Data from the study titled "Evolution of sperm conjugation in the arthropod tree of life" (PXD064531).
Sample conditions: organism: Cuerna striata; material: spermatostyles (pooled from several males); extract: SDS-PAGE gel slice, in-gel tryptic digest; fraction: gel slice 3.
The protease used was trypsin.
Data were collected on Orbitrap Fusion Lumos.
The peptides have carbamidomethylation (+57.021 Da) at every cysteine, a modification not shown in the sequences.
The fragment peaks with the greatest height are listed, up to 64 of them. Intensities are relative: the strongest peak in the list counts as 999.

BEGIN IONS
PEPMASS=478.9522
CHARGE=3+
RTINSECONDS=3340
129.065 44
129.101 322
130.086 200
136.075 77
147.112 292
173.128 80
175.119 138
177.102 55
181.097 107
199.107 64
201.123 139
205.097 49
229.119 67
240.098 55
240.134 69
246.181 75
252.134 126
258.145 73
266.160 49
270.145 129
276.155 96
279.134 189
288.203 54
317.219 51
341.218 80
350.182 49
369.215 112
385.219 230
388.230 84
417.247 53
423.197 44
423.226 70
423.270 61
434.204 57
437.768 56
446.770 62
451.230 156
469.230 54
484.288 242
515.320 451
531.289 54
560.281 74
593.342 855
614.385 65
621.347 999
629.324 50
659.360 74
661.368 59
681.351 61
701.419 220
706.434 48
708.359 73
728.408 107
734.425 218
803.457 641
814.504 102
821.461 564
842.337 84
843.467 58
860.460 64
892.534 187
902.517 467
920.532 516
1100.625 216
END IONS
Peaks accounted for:
- 147.112: y1 +K
- 246.181: y2 +V
- 317.219: y3 +A
- 515.320: y5 +PT
- 614.385: y6 +V
- 701.419: y7 +S
- 814.504: y8 +L
- 385.219: b3 +LRD
- 484.288: b4 +V
- 621.347: b5 +H
- 734.425: b6 +L
- 821.461: b7 +S
- 920.532: b8 +V
- 129.101: y1-H2O
- 130.086: y1-NH3
- 201.123: y4-NH3(2+)
- 803.457: b7-H2O
- 902.517: b8-H2O
- 1100.625: b10-H2O
- 706.434: a6
- 892.534: a8
- 181.097: int PT-H2O
- 199.107: int PT
- 252.134: int PTA-H2O
- 270.145: int PTA
- 369.215: int VPTA
Leading candidate: LRDVHLSVPTAVK (firm, 99%)
Modifications: none; Chemical formula: C64H111N19O18; Precursor error: -0.5 ppm; Bonds covered: 9 of 12; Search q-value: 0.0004; Protein match: Immunoglobulin V-set domain-containing protein (g.2510, A0A1B6GV35); Specificity: one end was not made by the enzyme; Stretches of unproven order: L1-D3, P9-T10